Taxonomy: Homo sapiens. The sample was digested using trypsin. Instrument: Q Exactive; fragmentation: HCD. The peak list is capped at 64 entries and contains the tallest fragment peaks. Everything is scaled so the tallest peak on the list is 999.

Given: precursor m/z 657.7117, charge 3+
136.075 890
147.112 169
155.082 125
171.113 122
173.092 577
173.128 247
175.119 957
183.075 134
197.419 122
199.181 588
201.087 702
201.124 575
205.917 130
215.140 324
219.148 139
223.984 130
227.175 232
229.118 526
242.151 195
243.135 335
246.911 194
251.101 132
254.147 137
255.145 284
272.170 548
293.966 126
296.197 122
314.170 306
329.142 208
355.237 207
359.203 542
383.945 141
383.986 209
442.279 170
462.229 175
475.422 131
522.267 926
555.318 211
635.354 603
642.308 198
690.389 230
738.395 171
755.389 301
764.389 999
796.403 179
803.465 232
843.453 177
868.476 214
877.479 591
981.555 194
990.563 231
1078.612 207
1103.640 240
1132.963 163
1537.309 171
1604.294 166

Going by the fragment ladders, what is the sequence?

For precursor m/z 657.7117 and charge 3+: neutral mass 1970.113 Da.

The y ladder begins at 19.018 (water plus a proton) and is read from the C-terminus:
y1 175.119: +156.101 = R
y2 272.170: +97.051 = P
y3 359.203: +87.033 = S
y4 522.267: +163.064 = Y
y5 635.354: +113.087 = L/I
y6 764.389: +129.035 = E
y7 877.479: +113.090 = L/I
y8 990.563: +113.084 = L/I
y9 1103.640: +113.077 = L/I
Gap between the last y ion and the whole peptide (MH+): 867.48 = a gap, left open

In the b series, reading runs from the N-terminus and begins at a proton (1.007):
b2 201.087: +200.080 = possibly A + E (order not shown)
b3 314.170: +113.083 = L/I
b? 642.308: +328.138 = a gap, left open
b? 755.389: +113.081 = L/I
b? 868.476: +113.087 = L/I
b? 981.555: +113.079 = L/I

Sequence with mass gaps: [gap 200.080]L[gap 328.138]LLLLLELYSPR. Any L could be I.

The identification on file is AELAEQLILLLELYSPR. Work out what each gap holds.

200.080 Da is AE, whose residues add up to 200.080.
328.138 Da is AEQ, whose residues add up to 328.138.
Total: 1970.109 Da calculated, 1970.113 Da from the precursor.

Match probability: 0.99
Matched peaks: y1+ = 175.119; y2+ = 272.170; y3+ = 359.203; y4+ = 522.267; y5+ = 635.354; y6+ = 764.389; y7+ = 877.479; y8+ = 990.563; y9+ = 1103.640; b2+ = 201.087; b3+ = 314.170; b6+ = 642.308; b7+ = 755.389; b8+ = 868.476; b9+ = 981.555; y2-NH3+ = 255.145; b2-H2O+ = 183.075; a2+ = 173.092; int(LI-CO) = 199.181; int(EL-CO) = 215.140; int(LI) = 227.175; int(QL) = 242.151; int(EL) = 243.135; int(YS) = 251.101; int(AEQ) = 329.142; imm Y = 136.075